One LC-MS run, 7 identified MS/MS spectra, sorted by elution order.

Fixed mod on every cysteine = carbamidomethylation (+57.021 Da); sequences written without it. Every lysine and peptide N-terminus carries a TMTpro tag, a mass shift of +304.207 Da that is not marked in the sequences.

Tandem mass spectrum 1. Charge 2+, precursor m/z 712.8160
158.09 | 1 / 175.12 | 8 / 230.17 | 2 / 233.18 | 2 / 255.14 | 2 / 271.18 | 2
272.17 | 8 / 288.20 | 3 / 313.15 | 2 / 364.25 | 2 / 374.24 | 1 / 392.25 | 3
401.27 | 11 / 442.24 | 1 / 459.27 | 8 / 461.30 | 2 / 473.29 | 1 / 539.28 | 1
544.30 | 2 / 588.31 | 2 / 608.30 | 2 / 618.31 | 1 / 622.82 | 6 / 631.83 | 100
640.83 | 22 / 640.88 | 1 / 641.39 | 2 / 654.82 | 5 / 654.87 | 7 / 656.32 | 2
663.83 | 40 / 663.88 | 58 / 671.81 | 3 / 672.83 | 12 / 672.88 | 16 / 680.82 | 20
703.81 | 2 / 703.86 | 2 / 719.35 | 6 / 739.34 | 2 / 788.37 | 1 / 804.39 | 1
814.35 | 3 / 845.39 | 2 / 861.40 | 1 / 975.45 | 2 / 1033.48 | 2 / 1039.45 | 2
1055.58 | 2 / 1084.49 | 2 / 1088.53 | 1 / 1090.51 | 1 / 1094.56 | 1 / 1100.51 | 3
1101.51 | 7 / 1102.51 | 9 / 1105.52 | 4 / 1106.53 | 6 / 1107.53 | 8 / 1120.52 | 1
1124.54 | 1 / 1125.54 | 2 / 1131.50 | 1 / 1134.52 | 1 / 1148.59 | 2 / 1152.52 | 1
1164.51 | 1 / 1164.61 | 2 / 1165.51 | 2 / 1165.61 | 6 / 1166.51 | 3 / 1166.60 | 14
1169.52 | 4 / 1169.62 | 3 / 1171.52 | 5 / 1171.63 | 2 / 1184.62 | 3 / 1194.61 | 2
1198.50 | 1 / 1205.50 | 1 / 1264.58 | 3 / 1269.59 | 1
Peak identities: 175.12: y1 +R | 288.20: y2 +I | 459.27: y4 +GN | 588.31: y5 +E | 719.35: y6 +M | 392.25: b1 +S | 539.28: b2 +M[Oxidation] | 158.09: y1-NH3 | 271.18: y2-NH3 | 442.24: y4-NH3 | 788.37: y7-H3PO4 | 608.30: b3-H3PO4 | 739.34: b4-H3PO4 | 1039.45: b7-H3PO4 | 364.25: a1 | 663.83: prec-H3PO4++ | 680.82: prec-CH4SO++ | 703.81: prec-H2O++
Proposed peptides:
* SM[Oxidation]S[Phospho]MEGNIR | very strong
Modifications: oxidation on M2 and phosphorylation on S3; Mass error: +0.9 ppm; Measured neutral mass: 1423.617 Da

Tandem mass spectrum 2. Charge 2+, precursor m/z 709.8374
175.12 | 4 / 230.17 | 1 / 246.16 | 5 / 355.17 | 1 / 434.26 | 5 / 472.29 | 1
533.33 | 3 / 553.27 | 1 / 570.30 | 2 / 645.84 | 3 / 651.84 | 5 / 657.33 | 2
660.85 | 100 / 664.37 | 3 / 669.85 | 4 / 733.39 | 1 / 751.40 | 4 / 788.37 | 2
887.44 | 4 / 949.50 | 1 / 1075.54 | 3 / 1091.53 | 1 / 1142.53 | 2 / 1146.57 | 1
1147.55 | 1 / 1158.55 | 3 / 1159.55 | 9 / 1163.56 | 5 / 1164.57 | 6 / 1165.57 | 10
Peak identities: 175.12: y1 +R | 246.16: y2 +A | 434.26: b1 +E | 533.33: b2 +V | 664.37: b3 +M | 751.40: b4 +S | 949.50: b6 +PT | 570.30: y6-H3PO4 | 657.33: y7-H3PO4 | 788.37: y8-H3PO4 | 887.44: y9-H3PO4 | 733.39: b4-H2O | 1075.54: b8-H3PO4 | 1146.57: b9-H3PO4 | 660.85: prec-H3PO4++
Proposed peptides:
* EVMSPTGS[Phospho]AR | strong
Modifications: phosphorylation on S8; Mass error: +0.4 ppm; Measured neutral mass: 1417.660 Da

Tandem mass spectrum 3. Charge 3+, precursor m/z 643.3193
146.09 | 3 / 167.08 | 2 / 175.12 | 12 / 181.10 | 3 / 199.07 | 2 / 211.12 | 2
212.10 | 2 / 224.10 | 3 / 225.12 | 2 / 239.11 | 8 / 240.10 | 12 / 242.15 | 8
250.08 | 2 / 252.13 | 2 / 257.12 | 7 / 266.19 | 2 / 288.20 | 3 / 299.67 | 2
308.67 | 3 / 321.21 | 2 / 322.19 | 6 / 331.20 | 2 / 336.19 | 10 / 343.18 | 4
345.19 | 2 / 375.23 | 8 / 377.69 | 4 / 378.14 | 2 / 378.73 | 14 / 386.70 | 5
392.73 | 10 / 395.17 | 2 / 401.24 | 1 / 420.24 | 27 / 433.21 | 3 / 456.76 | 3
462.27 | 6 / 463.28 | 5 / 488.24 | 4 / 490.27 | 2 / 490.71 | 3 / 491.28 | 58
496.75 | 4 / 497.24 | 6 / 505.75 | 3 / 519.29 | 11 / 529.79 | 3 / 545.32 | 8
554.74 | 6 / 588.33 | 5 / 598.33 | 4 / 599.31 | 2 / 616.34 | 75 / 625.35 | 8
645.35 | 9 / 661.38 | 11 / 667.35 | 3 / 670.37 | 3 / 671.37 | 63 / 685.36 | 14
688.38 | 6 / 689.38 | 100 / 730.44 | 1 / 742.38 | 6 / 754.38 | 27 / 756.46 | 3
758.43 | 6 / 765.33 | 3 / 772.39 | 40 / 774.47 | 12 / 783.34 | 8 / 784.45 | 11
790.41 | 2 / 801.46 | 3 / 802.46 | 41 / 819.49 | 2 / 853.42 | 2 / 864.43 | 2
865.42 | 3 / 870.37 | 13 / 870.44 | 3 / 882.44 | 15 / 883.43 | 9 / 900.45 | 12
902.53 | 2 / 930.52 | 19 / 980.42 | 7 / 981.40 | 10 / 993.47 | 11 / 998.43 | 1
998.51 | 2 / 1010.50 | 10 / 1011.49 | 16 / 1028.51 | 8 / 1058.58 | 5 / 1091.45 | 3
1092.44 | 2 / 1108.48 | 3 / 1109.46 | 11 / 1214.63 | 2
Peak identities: 175.12: y1 +R | 288.20: y2 +L | 375.23: y3 +S | 462.27: y4 +S | 519.29: y5 +G | 616.34: y6 +P | 308.67: y6++ | 783.34: y7 +S[Phospho] | 870.37: y8 +S | 998.43: y9 +Q | 420.24: b1 +D | 491.28: b2 +A | 588.33: b3 +P | 689.38: b4 +T | 802.46: b5 +I | 930.52: b6 +Q | 1058.58: b7 +Q | 598.33: y6-H2O | 599.31: y6-NH3 | 299.67: y6-H2O++ | 685.36: y7-H3PO4 | 765.33: y7-H2O | 343.18: y7-H3PO4++ | 772.39: y8-H3PO4 | 386.70: y8-H3PO4++ | 900.45: y9-H3PO4 | 980.42: y9-H2O | 981.40: y9-NH3 | 490.71: y9-H2O++ | 1028.51: y10-H3PO4 | 1108.48: y10-H2O | 1109.46: y10-NH3 | 554.74: y10-H2O++ | 671.37: b4-H2O | 784.45: b5-H2O | 1214.63: b9-H3PO4 | 463.28: a2 | 661.38: a4 | 774.47: a5 | 902.53: a6 | 242.15: internal IQ | 257.12: internal QQ
Proposed peptides:
* DAPTIQQSS[Phospho]PGSSLR | very strong
Modifications: phosphorylation on S9; Mass error: -0.6 ppm; Measured neutral mass: 1926.936 Da

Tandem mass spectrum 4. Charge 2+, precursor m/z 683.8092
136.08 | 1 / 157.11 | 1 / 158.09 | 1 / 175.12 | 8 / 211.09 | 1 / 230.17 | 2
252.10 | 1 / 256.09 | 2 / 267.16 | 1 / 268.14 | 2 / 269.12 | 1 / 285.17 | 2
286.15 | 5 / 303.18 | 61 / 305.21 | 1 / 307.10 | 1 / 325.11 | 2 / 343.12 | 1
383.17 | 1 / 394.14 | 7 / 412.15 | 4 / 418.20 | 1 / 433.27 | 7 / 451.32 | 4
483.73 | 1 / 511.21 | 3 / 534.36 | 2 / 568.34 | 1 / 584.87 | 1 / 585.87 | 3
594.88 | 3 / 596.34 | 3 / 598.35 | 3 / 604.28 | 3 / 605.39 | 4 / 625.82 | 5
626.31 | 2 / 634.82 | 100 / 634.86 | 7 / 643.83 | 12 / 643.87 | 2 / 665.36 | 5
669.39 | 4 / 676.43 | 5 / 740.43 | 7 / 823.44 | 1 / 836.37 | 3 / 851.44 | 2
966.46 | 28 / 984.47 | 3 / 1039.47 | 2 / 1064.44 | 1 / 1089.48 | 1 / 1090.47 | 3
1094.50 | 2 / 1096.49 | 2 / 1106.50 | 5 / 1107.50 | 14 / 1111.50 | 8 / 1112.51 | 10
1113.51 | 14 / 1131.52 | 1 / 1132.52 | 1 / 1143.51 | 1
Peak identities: 175.12: y1 +R | 303.18: y2 +Q | 418.20: y3 +D | 604.28: y4 +W | 433.27: b1 +Q | 596.34: b2 +Y | 1064.44: b5 +S[Phospho]WD | 157.11: y1-H2O | 158.09: y1-NH3 | 285.17: y2-H2O | 286.15: y2-NH3 | 836.37: y6-H3PO4 | 665.36: b3-H3PO4 | 851.44: b4-H3PO4 | 966.46: b5-H3PO4 | 568.34: a2 | 634.82: prec-H3PO4++ | 136.08: imm Y | 305.21: cleaved tag
Proposed peptides:
* QYS[Phospho]WDQR | very strong
Modifications: phosphorylation on S3; Mass error: -0.1 ppm; Measured neutral mass: 1365.604 Da

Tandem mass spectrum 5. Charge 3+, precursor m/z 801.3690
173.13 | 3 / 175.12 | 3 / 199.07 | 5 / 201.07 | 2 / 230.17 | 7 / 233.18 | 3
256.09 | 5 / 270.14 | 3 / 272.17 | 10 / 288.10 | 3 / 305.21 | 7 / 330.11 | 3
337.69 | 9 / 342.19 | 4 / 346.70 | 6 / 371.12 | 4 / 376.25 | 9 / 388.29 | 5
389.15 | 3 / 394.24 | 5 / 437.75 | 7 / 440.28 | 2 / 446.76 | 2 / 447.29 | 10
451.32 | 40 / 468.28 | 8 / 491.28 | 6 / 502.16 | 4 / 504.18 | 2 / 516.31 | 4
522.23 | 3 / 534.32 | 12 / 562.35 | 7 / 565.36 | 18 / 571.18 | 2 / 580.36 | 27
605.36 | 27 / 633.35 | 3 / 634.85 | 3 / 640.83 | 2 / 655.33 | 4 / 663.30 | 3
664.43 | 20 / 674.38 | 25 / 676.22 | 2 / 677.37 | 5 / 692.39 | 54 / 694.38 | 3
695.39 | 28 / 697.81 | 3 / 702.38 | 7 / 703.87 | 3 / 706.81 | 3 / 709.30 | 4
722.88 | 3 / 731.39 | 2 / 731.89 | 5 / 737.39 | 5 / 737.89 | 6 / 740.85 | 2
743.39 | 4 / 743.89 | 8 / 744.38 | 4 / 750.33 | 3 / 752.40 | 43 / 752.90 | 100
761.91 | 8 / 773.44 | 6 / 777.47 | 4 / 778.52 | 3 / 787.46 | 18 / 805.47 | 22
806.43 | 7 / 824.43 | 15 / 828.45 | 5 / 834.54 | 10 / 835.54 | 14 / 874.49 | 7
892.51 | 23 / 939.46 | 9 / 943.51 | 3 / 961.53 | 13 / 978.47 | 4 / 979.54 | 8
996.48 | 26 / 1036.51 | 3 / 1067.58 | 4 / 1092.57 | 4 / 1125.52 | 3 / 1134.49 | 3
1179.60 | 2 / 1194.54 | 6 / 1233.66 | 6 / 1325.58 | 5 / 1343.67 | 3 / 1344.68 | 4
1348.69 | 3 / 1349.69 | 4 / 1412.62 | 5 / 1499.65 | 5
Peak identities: 451.32: y1 +K | 580.36: y2 +E | 695.39: y3 +D | 824.43: y4 +E | 939.46: y5 +D | 996.48: y6 +G | 1125.52: y7 +E | 376.25: b1 +A | 447.29: b2 +A | 534.32: b3 +S | 605.36: b4 +A | 692.39: b5 +S | 805.47: b6 +I | 892.51: b7 +S | 979.54: b8 +S | 562.35: y2-H2O | 677.37: y3-H2O | 806.43: y4-H2O | 978.47: y6-H2O | 1194.54: y8-H3PO4 | 1325.58: y9-H3PO4 | 663.30: y9-H3PO4++ | 1412.62: y10-H3PO4 | 706.81: y10-H3PO4++ | 1499.65: y11-H3PO4 | 750.33: y11-H3PO4++ | 516.31: b3-H2O | 674.38: b5-H2O | 787.46: b6-H2O | 874.49: b7-H2O | 961.53: b8-H2O | 1092.57: b9-H2O | 1179.60: b10-H3PO4 | 305.21: cleaved tag
Proposed peptides:
* AASASISSMS[Phospho]EGDEDEK | very strong
Modifications: phosphorylation on S10; Mass error: -0.1 ppm; Measured neutral mass: 2401.085 Da

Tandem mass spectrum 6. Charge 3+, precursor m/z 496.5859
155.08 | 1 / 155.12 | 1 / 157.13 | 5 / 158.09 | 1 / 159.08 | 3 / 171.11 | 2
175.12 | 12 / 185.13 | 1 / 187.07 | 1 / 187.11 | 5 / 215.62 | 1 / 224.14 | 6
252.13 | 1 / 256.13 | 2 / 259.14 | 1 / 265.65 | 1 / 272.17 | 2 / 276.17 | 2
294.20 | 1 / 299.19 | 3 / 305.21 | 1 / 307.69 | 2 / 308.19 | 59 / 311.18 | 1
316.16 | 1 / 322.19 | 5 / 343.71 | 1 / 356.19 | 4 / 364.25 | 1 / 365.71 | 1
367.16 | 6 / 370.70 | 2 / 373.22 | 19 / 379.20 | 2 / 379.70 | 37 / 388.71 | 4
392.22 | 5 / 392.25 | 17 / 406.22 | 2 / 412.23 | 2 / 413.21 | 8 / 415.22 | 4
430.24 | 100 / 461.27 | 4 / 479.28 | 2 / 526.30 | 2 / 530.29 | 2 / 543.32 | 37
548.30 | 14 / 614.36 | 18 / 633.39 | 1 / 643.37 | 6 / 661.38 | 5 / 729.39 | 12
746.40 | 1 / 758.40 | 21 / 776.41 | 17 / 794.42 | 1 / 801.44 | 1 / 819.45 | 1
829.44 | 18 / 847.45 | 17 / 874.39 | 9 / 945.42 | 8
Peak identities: 175.12: y1 +R | 276.17: y2 +T | 373.22: y3 +P | 187.11: y3++ | 430.24: y4 +G | 215.62: y4++ | 543.32: y5 +L | 272.17: y5++ | 614.36: y6 +A | 729.39: y7 +D | 392.25: b1 +S | 479.28: b2 +S | 874.39: b5 +S[Phospho]LD | 945.42: b6 +A | 158.09: y1-NH3 | 259.14: y2-NH3 | 356.19: y3-NH3 | 412.23: y4-H2O | 413.21: y4-NH3 | 526.30: y5-NH3 | 461.27: b2-H2O | 548.30: b3-H3PO4 | 661.38: b4-H3PO4 | 776.41: b5-H3PO4 | 847.45: b6-H3PO4 | 364.25: a1 | 155.08: internal GP | 157.13: internal AL-CO | 159.08: internal DA-CO | 171.11: internal LG | 185.13: internal AL | 187.07: internal DA | 256.13: internal GPT | 305.21: cleaved tag
Proposed peptides:
* SSS[Phospho]LDALGPTR | strong
* SS[Phospho]SLDALGPTR | very weak
Modifications: phosphorylation on S3; Mass error: +0.4 ppm; Measured neutral mass: 1486.736 Da

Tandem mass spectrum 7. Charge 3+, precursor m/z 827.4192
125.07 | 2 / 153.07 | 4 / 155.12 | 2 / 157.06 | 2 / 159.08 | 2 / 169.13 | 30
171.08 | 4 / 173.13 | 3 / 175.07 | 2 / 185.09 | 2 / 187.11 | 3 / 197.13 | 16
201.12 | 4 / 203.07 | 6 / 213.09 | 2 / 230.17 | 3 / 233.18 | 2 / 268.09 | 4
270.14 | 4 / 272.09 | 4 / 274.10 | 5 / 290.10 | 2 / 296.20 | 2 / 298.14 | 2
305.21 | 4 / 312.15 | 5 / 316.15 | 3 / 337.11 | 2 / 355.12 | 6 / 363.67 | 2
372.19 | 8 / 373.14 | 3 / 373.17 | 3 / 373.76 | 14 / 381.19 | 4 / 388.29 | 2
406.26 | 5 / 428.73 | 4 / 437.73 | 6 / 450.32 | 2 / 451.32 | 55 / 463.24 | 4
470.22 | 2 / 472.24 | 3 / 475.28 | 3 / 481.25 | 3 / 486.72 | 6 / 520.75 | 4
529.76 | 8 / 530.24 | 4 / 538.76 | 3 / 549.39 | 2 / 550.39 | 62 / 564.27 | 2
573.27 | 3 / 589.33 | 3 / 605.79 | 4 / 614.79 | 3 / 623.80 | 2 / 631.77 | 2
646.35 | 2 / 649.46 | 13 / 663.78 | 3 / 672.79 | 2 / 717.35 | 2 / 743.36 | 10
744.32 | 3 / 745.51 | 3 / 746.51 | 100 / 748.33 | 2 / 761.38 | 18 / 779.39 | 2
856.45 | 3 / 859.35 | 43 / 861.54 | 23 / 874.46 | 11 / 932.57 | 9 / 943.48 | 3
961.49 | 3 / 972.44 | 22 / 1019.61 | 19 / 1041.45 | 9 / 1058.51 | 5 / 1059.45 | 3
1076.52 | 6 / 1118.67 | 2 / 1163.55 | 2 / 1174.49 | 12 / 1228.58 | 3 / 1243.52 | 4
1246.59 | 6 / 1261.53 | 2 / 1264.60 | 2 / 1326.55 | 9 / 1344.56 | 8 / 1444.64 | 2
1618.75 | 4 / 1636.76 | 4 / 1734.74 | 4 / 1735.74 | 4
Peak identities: 451.32: y1 +K | 550.39: y2 +V | 649.46: y3 +V | 746.51: y4 +P | 373.76: y4++ | 861.54: y5 +D | 932.57: y6 +A | 1019.61: y7 +S | 1118.67: y8 +V | 406.26: b1 +T | 859.35: b5 | 972.44: b6 +L | 1174.49: b8 +SD | 1261.53: b9 +S | 1734.74: b14 | 475.28: b2-H3PO4 | 589.33: b3-H3PO4 | 646.35: b4-H3PO4 | 761.38: b5-H3PO4 | 874.46: b6-H3PO4 | 961.49: b7-H3PO4 | 1041.45: b7-H2O | 1076.52: b8-H3PO4 | 1163.55: b9-H3PO4 | 1243.52: b9-H2O | 1264.60: b10-H3PO4 | 1344.56: b10-H2O | 1636.76: b14-H3PO4 | 159.08: internal SA | 169.13: internal PV-CO | 173.13: internal LS-CO | 175.07: internal SD-CO | 185.09: internal DP-CO | 187.11: internal VS | 197.13: internal PV | 201.12: internal LS | 203.07: internal SD | 213.09: internal DP | 272.09: internal SDS-H2O | 274.10: internal SAD | 290.10: internal SDS | 296.20: internal PVV | 298.14: internal DLS-H2O | 312.15: internal DPV | 316.15: internal DLS | 373.17: internal GDLS | 305.21: cleaved tag | 1735.74: b14 M+1
Proposed peptides:
* TS[Phospho]NGDLSDSTVSADPVVK | strong
Modifications: phosphorylation on S2; Mass error: +0.7 ppm; Measured neutral mass: 2479.236 Da

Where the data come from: The analysed material came from Homo sapiens. The study builds a human iPSC-derived sensory neuron model of paclitaxel-induced axon degeneration and screens kinase inhibitors for neuroprotection, identifying STE20 kinases (MAP4K4, MINK1, TNIK) as targets. This dataset holds the 24 high-pH reversed-phase fractions of one TMTpro 18plex phosphoproteome multiplex, in which the compared conditions are mixed within each run. The sample: run type: fraction series; extract: Fe-NTA phosphopeptide enrichment; fraction: 21. For digestion, trypsin was used. MS instrument: Orbitrap Ascend | fragmentation: HCD.